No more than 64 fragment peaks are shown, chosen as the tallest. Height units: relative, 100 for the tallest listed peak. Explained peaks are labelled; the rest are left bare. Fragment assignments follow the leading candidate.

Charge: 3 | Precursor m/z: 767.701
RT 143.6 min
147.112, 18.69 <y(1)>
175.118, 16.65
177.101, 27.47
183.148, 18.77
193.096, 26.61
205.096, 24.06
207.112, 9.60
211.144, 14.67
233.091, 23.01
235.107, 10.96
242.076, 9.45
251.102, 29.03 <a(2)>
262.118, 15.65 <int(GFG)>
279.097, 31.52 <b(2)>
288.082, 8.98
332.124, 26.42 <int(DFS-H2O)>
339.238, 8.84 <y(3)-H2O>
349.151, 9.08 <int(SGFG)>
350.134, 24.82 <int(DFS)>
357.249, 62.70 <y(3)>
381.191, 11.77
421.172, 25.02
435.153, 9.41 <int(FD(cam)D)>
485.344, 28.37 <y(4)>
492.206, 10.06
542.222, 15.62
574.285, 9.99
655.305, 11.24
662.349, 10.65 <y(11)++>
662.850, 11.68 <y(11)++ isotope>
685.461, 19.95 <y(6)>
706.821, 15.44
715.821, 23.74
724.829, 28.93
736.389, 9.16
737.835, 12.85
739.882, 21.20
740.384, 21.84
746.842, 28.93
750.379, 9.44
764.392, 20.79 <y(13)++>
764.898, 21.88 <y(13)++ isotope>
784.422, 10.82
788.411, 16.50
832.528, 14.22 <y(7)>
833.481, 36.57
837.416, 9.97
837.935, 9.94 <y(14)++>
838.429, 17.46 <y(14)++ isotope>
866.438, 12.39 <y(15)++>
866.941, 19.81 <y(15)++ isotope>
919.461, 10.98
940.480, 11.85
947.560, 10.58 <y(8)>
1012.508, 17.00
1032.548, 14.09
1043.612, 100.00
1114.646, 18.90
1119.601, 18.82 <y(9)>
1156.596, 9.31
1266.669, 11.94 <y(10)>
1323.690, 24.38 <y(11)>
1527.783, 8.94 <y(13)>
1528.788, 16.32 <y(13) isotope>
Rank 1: YDSGFGFGFGFD(cam)DFSIKPIK
Confidence in the match: probable
Competing matches: nothing close
Chemical formula: C111H149N23O31; Monoisotopic mass: 2300.0790 Da; Intensity explained: 42%; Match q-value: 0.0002; Measured neutral mass: 2300.081 Da

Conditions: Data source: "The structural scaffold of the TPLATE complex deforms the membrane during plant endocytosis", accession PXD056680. Species sampled: Arabidopsis thaliana. Protease for the digest: trypsin.